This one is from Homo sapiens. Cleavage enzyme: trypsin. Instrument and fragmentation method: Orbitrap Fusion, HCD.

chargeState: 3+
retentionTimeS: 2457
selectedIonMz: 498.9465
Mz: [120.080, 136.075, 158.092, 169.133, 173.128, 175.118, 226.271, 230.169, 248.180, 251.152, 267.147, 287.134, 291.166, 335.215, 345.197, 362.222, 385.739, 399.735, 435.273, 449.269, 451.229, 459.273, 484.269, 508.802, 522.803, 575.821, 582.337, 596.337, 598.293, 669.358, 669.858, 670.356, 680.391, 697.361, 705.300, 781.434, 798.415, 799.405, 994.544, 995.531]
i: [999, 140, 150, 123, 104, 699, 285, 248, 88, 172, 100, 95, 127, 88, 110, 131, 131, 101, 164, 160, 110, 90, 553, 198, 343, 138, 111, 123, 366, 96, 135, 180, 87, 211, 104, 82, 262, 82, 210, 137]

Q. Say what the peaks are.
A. 175.118 = y1 | 451.229 = y3 | 598.293 = y4 | 697.361 = y5 | 798.415 = y6 | 994.544 = y8 | 575.821 = y9^2+ | 345.197 = b1 | 251.152 = b2^2+ | 399.735 = b5^2+ | 449.269 = b6^2+ | 522.803 = b7^2+ | 596.337 = b8^2+ | 158.092 = y1-NH3 | 287.134 = y2-NH3 | 484.269 = b2-NH3 | 291.166 = b3-NH3^2+ | 680.391 = b4-NH3 | 781.434 = b5-NH3 | 120.080 = Imm-F | 230.169 = tag ion

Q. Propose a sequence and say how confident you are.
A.
#1 [TMT6plex]-DRPVTVFFER, probability 0.99

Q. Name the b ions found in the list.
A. b1, b2, b5, b6, b7 and b8.

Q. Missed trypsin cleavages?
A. No site was missed.

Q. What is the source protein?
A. Unconventional myosin-IXa (MYO9A, B2RTY4), residues 1598 to 1607.